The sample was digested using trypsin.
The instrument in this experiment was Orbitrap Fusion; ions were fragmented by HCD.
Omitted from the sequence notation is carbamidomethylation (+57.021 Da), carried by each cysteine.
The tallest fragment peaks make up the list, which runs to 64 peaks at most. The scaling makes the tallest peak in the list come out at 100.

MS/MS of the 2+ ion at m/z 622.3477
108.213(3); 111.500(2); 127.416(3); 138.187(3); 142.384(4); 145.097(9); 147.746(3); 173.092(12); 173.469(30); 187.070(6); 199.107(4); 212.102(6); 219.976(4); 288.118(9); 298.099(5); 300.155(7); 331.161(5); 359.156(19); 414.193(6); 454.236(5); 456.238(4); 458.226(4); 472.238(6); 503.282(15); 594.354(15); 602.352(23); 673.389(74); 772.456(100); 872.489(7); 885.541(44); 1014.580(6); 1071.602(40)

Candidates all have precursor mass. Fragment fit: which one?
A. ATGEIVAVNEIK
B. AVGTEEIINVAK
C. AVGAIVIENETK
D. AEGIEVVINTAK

ATGEIVAVNEIK, candidate A.

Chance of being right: 99%
Matched peaks:
145.097,a2
173.092,b2
187.070,internal-GE
212.102,b3-H2O
288.118,internal-TGE
300.155,internal-GEI
331.161,a4
359.156,b4
472.238,b5
503.282,y4
602.352,y5
673.389,y6
772.456,y7
885.541,y8
1014.580,y9
1071.602,y10